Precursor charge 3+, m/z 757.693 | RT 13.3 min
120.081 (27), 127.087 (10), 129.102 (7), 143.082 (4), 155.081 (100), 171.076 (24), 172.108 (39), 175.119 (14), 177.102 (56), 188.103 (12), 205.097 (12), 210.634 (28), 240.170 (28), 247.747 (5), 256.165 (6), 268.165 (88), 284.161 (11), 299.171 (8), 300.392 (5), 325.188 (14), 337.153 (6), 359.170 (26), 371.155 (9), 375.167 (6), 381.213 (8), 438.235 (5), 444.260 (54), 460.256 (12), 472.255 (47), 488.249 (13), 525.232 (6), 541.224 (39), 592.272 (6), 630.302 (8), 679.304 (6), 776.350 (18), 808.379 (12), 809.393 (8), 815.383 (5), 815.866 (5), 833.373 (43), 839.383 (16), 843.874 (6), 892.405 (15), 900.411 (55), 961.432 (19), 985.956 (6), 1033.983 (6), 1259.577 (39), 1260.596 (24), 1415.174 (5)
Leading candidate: GFPGLP[Oxidation]GPSGEP[Oxidation]GKQGPSGSSGER (55%) / GFP[Oxidation]GLPGPSGEP[Oxidation]GKQGPSGSSGER (15%) / none of these (30%)
Same sequence; the site is what is uncertain.
Observed mass: 2270.057 Da
Fragment ions, taking the likeliest candidate:
268.17: internal PGL
177.10: a2
900.41: y19(2+)
444.26: a5
472.26: b5
833.37: y9
541.22: internal P[Oxidation]GPSGE
120.08: immonium F
359.17: b4
961.43: y10
776.35: y8
175.12: y1
205.10: b2
284.16: internal GLP[Oxidation]
371.16: internal PSGE
381.21: internal PGLP[Oxidation]
299.17: internal P[Oxidation]GK
630.30: y13(2+)
679.30: y7
592.27: y6
1033.98: y22(2+)
815.38: y17(2+)
438.24: internal PGLP[Oxidation]G

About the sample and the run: The biological material was derived from Mus musculus. Conditions of this sample: material: purified collagen from cell culture medium. The proteins underwent trypsin digestion. Acquired on Q Exactive HF with HCD.